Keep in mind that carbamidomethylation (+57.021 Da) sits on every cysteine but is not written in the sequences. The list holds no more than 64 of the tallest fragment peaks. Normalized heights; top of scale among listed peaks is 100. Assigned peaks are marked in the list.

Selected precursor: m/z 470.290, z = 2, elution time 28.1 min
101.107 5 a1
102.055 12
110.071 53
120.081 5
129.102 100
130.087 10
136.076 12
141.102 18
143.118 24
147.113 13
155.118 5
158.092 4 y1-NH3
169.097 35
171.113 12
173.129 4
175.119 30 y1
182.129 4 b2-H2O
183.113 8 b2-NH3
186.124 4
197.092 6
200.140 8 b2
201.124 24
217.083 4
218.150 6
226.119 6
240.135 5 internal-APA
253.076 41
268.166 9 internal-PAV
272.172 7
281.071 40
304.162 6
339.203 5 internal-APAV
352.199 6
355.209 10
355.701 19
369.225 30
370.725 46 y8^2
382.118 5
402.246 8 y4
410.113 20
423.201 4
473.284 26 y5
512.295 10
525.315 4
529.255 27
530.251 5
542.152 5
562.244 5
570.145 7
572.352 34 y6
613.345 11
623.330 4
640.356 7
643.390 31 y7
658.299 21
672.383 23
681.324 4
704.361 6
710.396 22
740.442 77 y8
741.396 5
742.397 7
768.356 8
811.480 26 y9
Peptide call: KAPAVAAGVR
Posterior probability: 0.99
Also possible: none found
PTMs: none; Formula: C41H74N14O11; Monoisotopic mass: 938.5661 Da; Matched intensity: 31%

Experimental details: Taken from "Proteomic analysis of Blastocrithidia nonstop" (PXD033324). The sample: organism: Blastocrithidia nonstop; strain: p57; material: cells; extract: tryptic peptides (FASP). Enzyme: trypsin. The peptide ions were fragmented by HCD; the mass spectrometer was LTQ Orbitrap Elite.